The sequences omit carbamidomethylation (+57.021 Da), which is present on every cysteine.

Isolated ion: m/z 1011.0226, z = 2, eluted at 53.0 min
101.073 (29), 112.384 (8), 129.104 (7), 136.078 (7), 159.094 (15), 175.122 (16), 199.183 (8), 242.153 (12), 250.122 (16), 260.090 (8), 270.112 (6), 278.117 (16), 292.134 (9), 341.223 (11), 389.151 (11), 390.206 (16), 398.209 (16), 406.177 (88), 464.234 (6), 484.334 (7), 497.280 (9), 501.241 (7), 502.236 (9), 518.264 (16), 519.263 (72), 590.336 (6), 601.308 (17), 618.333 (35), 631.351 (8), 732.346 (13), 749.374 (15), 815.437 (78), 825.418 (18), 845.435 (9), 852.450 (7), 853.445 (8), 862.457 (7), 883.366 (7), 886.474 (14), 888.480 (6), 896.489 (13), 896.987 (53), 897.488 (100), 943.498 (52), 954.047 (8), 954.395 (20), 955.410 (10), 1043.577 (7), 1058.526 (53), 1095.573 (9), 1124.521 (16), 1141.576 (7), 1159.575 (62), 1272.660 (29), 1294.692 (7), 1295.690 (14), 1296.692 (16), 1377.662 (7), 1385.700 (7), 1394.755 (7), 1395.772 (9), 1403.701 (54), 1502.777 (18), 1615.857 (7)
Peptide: NYQLVMLTN[Deamidated]GAPSLQNEK (prob. 99%)
Modified residues: deamidation on N9
Elemental formula: C87H141N23O30S
Theoretical neutral mass: 2019.9935 Da
Bonds covered: 13 of 17
Precursor neutral mass: 2020.031 Da
Peak assignments: y3 at 390.206, y4 at 518.264, y5 at 631.351, y7 at 815.437, y8 at 886.474, y9 at 943.498, y10 at 1058.526, y11 at 1159.575, y12 at 1272.660, y13 at 1403.701, y14 at 1502.777, y15 at 1615.857, b2 at 278.117, b3 at 406.177, b4 at 519.263, b5 at 618.333, b6 at 749.374, b7 at 862.457, y1-18 at 129.104, y4-17 at 501.241, y13-18 at 1385.700, b3-17 at 389.151, b4-17 at 502.236, b5-17 at 601.308, b6-17 at 732.346, b7-17 at 845.435, a2 at 250.122, a5 at 590.336, int(QL) at 242.153, int(YQ) at 292.134, int(QLV) at 341.223, immonium Q at 101.073, immonium Y at 136.078

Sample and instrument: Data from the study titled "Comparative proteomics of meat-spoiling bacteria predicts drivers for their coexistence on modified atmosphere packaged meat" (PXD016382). Experimental condition: material: bacterial cells; medium: meat simulation medium; time: exponential growth phase. Enzymatic digestion was performed using trypsin. Instrument: Q Exactive HF-X; fragmentation: HCD.